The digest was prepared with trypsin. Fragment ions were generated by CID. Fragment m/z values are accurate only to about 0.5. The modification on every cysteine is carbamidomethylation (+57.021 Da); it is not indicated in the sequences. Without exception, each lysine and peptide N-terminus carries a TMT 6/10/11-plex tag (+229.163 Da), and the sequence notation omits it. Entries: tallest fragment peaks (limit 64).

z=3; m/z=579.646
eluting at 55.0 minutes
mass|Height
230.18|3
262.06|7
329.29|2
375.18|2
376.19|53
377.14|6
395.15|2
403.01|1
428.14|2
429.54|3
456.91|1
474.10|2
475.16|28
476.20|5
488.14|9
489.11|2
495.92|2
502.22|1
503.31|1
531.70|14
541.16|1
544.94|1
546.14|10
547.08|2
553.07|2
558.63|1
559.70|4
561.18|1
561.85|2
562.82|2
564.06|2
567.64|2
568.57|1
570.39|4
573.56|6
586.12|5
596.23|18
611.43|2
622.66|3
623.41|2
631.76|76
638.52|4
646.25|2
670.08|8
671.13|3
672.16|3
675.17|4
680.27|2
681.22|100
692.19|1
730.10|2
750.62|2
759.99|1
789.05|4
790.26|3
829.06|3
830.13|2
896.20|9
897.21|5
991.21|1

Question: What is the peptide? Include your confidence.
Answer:
#1 ACVAGTSDAEAVK (prob. 0.99)

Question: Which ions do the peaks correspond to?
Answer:
681.22	b12++
631.76	b11++
376.19	y1
475.16	y2
596.23	b10++
531.70	b9++
546.14	y3
670.08	b5-H2O
377.14	y1 isotope
476.20	y2 isotope
789.05	b6
675.17	y4
671.13	b5-H2O isotope
622.66	b11-H2O++
429.54	b7-H2O++
547.08	y3 isotope

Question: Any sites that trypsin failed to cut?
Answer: No missed sites.

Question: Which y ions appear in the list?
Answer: y1, y2, y3 and y4.